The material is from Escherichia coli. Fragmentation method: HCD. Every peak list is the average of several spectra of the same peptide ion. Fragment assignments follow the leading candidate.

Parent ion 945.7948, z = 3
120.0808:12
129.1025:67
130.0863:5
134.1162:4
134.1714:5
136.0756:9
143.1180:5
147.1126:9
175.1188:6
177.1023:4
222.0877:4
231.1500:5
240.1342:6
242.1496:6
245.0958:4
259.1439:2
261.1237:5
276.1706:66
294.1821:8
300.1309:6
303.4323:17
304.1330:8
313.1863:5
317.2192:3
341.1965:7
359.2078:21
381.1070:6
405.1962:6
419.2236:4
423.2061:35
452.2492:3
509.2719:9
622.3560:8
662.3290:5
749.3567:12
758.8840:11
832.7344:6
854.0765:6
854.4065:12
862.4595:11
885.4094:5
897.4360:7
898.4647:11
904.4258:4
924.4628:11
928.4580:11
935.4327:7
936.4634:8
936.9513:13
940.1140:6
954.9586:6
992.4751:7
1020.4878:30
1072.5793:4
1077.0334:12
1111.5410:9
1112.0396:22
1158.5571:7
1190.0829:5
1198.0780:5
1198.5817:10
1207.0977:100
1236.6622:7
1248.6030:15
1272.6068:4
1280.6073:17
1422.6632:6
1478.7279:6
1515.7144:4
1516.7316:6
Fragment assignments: 120.0808 F immonium, 129.1025 y1-18, 130.0863 y1-17, 136.0756 Y immonium, 147.1126 y1, 245.0958 internal M[Oxidation]P, 259.1439 b2-17, 261.1237 internal PY, 276.1706 b2, 294.1821 y2, 359.2078 b3-64, 405.1962 b3-18, 423.2061 b3, 452.2492 y4, 509.2719 y5, 622.3560 y6, 854.0765 y22^3+, 854.4065 y22^3+ iso1, 898.4647 y8, 924.4628 precursor-64^3+, 935.4327 y16^2+, 940.1140 precursor-17^3+, 1020.4878 y18^2+, 1077.0334 y19^2+, 1158.5571 y20^2+, 1198.0780 y21-18^2+, 1198.5817 y21-17^2+, 1207.0977 y21^2+, 1248.6030 y22-64^2+, 1280.6073 y22^2+
Peptide call: FKM[Oxidation]PYIGLTGSYRYEDFELGGTFK [very high]
Chemical formula: C133H191N29O38S; Calculated mass: 2834.3626 Da; Bonds covered: 12 of 23; Source protein: Protease 7 (ompT, P09169); Position in protein: 196-219; Protein's organism: Escherichia coli; Residues whose order the peaks leave open: F1-K2, G7-L8, T9-D16, F17-E18, G21-T22